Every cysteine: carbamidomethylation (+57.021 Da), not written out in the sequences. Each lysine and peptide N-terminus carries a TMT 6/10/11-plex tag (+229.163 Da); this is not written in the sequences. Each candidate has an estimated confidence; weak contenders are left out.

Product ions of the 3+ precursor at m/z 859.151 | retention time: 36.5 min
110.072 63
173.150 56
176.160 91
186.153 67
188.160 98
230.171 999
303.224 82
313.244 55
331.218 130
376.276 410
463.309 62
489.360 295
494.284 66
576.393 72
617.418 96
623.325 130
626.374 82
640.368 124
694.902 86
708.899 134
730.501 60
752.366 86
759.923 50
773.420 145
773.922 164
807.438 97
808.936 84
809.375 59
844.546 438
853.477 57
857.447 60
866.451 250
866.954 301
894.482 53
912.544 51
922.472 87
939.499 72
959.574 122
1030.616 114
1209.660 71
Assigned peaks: 230.171 = tag ion, 844.546 = y5, 376.276 = y1, 866.954 = b11^2 iso1, 489.360 = y2, 866.451 = b11^2, 773.922 = b9^2 iso1, 773.420 = b9^2, 708.899 = b8^2, 623.325 = b3, 331.218 = b1, 640.368 = b7^2, 959.574 = y6, 1030.616 = y7, 617.418 = y3, 922.472 = b6, 752.366 = b4, 808.936 = b10^2, 303.224 = a1, 494.284 = b2, 110.072 = imm. H, 730.501 = y4, 857.447 = b11-H2O^2, 853.477 = prec-NH3^3, 894.482 = a6, 912.544 = y12^2
Peptide: TYEEGLKHEAN[Deamidated]NLQLK, 99%
Mods: deamidation on N11 | Theoretical neutral mass: 2574.4262 Da | Intensity explained: 82% | Cleavages seen: 14 of 15 | Protein match: Stress-induced-phosphoprotein 1 (Stip1, Q60864) | Residues: 94-109 | Taxon: Mus musculus | Neutral mass: 2574.431 Da

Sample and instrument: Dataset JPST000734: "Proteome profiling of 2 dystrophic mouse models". Sample species: Mus musculus. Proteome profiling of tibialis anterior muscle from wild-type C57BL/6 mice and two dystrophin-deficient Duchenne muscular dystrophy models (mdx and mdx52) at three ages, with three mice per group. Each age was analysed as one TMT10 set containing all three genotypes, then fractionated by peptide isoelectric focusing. The protein sample was treated with trypsin for digestion. Instrument = Q Exactive; fragmentation = HCD.